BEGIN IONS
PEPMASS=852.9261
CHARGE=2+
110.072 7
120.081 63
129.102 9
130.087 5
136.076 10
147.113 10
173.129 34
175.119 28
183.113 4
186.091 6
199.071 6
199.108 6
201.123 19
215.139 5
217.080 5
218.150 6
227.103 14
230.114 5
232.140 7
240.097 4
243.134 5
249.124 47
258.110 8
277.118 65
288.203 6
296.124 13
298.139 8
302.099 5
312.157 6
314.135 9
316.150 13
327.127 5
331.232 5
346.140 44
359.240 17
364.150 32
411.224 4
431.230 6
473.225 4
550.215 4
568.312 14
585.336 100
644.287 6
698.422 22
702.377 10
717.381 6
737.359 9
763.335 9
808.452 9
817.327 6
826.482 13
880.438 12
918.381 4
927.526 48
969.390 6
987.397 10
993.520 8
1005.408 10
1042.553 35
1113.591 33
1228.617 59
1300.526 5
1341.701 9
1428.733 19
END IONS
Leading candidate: FESIDADTQIPEALR
ID confidence: near certain
Calculated mass: 1703.8366 Da | Error: +0.6 ppm | Matched intensity: 76% | Backbone bonds with an ion: 12 of 14 | Neutral mass: 1703.838 Da
Fragment annotation: y1 at 175.119; y2 at 288.203; y3 at 359.240; y5 at 585.336; y6 at 698.422; y7 at 826.482; y8 at 927.526; y9 at 1042.553; y10 at 1113.591; y11 at 1228.617; y12 at 1341.701; y13 at 1428.733; b2 at 277.118; b3 at 364.150; y5-NH3 at 568.312; b3-H2O at 346.140; a2 at 249.124; SI-CO internal at 173.129; SI-H2O internal at 183.113; ES-H2O internal at 199.071; PE-CO internal at 199.108; SI internal at 201.123; ES internal at 217.080; PE internal at 227.103; TQ internal at 230.114; PEA internal at 298.139; DAD internal at 302.099; SID internal at 316.150; IPEA internal at 411.224; imm(F) at 120.081

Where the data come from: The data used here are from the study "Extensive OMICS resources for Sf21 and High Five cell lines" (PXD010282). Species in the dataset: Spodoptera frugiperda and Trichoplusia ni. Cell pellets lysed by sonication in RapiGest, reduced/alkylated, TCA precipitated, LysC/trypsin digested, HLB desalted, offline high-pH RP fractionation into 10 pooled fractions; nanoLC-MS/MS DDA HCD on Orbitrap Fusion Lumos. The peptides come from proteins digested with trypsin. These are deconvoluted peaks, so an ion of higher charge, the precursor included, can appear at its 1+ m/z.